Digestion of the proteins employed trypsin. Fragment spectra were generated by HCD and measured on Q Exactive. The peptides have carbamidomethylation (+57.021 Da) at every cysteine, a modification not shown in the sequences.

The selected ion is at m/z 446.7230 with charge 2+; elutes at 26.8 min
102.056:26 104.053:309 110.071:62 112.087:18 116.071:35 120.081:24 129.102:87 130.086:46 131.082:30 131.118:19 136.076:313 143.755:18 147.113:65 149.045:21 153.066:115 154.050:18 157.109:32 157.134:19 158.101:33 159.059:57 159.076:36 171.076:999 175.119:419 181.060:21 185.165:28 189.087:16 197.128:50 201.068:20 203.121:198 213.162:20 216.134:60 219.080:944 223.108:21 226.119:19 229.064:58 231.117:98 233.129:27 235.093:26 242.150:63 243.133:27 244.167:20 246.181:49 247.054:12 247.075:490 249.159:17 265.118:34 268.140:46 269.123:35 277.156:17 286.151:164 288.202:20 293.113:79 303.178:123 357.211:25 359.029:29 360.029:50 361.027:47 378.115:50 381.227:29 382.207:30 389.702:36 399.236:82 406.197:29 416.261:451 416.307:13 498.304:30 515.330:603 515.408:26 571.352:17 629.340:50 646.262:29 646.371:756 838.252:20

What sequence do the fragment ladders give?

Precursor record: m/z 446.7230 | charge 2+ | neutral mass 891.431 Da.

y ladder from the C-terminus, baseline water + proton = 19.018:
y1 175.119: +156.101 = R
y2 303.178: +128.059 = Q
y3 416.261: +113.083 = L/I
y4 515.330: +99.069 = V
y5 646.371: +131.041 = M
Subtract the last y ion from the whole peptide (MH+): 246.07 = maybe D + M; order not shown

Beginning at a proton (1.007), read the b ions from the N-terminus:
b2 247.075: +246.068 = maybe D + M; order not shown
b3 378.115: +131.040 = M

These steps get as far as [246.068 Da]MVLQR, leaving the gaps open. L stands for leucine or isoleucine, which have the same mass.

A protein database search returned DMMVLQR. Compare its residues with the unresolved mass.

The gap of 246.068 is DM, calculated 246.067.
The whole peptide comes to 891.431 Da, against 891.431 measured.

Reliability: confident
Marked peaks: y1 (175.119) | y2 (303.178) | y3 (416.261) | y4 (515.330) | y5 (646.371) | b2 (247.075) | b3 (378.115) | y1-H2O (157.109) | y2-NH3 (286.151) | y3-NH3 (399.236) | y4-NH3 (498.304) | y5-NH3 (629.340) | b2-H2O (229.064) | a2 (219.080) | int(VL-CO) (185.165) | int(MV-CO) (203.121) | int(VL) (213.162) | int(MV) (231.117) | int(LQ) (242.150) | immonium M (104.053) | immonium R-NH3 (112.087)